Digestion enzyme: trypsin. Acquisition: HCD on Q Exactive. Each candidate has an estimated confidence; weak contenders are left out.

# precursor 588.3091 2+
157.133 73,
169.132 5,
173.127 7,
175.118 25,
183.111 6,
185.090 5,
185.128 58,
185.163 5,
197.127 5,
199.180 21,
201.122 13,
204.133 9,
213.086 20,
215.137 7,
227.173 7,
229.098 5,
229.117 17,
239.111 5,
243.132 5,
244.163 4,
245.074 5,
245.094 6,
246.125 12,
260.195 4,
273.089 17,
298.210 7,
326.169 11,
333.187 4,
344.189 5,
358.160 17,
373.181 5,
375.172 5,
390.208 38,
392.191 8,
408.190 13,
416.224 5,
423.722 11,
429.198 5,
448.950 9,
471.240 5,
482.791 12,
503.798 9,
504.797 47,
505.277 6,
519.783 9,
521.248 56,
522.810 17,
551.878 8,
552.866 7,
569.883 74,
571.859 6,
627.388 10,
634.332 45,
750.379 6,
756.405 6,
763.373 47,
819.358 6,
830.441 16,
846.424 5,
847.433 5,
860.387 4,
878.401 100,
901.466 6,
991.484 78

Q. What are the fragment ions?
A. 878.40 y8 | 991.48 y9 | 157.13 a2 | 185.13 b2 | 521.25 y5 | 763.37 y7 | 634.33 y6 | 390.21 y4 | 175.12 y1 | 199.18 LL-CO internal | 358.16 LDE internal | 229.12 LD internal | 201.12 LD-CO internal | 215.14 EL-CO internal | 227.17 LL internal | 298.21 b3 | 245.07 DE internal | 471.24 LLDE internal | 243.13 EL internal | 373.18 y4-NH3 | 333.19 y3 | 860.39 y8-H2O

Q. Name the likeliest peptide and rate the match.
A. ALLDELMGSAR, 0.99

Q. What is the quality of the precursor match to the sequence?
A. The m/z calculates to 588.3081, so the error is +1.7 ppm.

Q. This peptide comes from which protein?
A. Luc7-like protein 3 (LOC104241773, A0A1U7XVR4, Nicotiana sylvestris), residues 6 to 16; number of other genes with the same peptide: 1.